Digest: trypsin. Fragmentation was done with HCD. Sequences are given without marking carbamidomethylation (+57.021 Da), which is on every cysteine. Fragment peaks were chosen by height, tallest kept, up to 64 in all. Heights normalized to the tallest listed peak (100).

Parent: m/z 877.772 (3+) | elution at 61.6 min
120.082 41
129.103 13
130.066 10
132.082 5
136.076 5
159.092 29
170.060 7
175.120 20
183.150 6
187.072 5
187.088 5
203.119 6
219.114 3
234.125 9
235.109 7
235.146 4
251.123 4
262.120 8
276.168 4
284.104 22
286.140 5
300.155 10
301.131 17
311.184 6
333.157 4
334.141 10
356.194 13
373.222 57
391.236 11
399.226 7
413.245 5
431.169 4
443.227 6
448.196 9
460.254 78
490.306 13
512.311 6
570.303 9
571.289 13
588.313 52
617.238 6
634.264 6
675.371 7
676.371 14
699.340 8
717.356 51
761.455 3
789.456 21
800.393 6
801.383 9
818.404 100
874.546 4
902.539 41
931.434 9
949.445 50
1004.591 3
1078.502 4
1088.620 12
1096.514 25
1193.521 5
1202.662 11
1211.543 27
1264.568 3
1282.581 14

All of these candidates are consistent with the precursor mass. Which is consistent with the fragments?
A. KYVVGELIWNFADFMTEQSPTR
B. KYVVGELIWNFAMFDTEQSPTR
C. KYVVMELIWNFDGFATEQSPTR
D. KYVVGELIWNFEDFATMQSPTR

A, KYVVGELIWNFADFMTEQSPTR. Matched b and y fragment ions: 19 for A, 17 for B, 9 for C and 14 for D.

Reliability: confident
Fragment assignments:
y7 818.404
y4 460.254
y3 373.222
y5 588.313
y6 717.356
y8 949.445
Imm-F 120.082
b8 902.539
Imm-W 159.092
y10 1211.543
y9 1096.514
b7 789.456
y1 175.120
WN internal 301.131
b6 676.371
y11 1282.581
y3-NH3 356.194
b4 490.306
y5-NH3 571.289
b9 1088.620
b10 1202.662
b3 391.236
GEL internal 300.155
FAD internal 334.141
NF-CO internal 234.125
y7-NH3 801.383
y8-H2O 931.434
y5-H2O 570.303
NF internal 262.120
y6-H2O 699.340
b11(2+) 675.371
VGEL internal 399.226
y4-NH3 443.227
y7-H2O 800.393
Imm-Y 136.076
y10-H2O 1193.521
GE internal 187.072
VGE internal 286.140
a8 874.546
y9-H2O 1078.502
y2 276.168
NFA internal 333.157
FA internal 219.114
a7 761.455
y11-H2O 1264.568